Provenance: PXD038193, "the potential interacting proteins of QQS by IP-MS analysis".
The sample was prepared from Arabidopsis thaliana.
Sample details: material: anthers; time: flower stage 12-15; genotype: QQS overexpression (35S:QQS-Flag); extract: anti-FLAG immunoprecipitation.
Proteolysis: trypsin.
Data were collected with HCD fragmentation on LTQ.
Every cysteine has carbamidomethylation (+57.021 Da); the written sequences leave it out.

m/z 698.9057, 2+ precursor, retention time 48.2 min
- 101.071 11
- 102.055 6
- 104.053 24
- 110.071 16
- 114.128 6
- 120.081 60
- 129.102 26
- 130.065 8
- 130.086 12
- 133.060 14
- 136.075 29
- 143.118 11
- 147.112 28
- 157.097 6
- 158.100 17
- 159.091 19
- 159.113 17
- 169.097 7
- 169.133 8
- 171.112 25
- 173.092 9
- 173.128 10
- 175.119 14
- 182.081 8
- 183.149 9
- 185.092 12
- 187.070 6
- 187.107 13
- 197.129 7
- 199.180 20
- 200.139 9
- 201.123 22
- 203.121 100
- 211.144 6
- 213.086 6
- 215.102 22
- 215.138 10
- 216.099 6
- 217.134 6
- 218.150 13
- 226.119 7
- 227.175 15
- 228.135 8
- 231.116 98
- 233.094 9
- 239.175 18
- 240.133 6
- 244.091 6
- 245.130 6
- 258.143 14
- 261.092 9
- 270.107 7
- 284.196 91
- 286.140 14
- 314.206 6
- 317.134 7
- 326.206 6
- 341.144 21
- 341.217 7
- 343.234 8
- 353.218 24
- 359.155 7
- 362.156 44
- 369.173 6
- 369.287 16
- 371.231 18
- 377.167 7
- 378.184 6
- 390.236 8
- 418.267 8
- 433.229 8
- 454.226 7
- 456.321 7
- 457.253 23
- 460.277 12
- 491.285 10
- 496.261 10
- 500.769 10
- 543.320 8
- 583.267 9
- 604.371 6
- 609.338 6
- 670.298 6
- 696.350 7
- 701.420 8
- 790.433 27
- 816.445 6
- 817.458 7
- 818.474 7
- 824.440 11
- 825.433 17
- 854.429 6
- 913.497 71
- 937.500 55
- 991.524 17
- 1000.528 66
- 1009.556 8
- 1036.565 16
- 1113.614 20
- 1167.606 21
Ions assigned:
ion	m/z
y1	147.112
y2	218.150
y4	460.277
y6	701.420
y7	816.445
y8	913.497
y8++	457.253
y9	1000.528
y9++	500.769
y10	1113.614
b2	171.112
b3	284.196
y1-H2O	129.102
y1-NH3	130.086
y2-H2O	200.139
y2-NH3	201.123
y3-NH3	314.206
a2	143.118
int PDQ	341.144
int GLLS	371.231
int PDQI	454.226
int PDQIEL	696.350
immonium Q	101.071
immonium E	102.055
Best hit: LGLLSPDQIELAK [99%]
Modified residues: none | Molecular formula: C63H109N15O20 | Theoretical neutral mass: 1395.7973 Da | Bonds covered: 9 of 12 | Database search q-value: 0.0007 | Measured neutral mass: 1395.797 Da | Peptide ends: one end was not made by the enzyme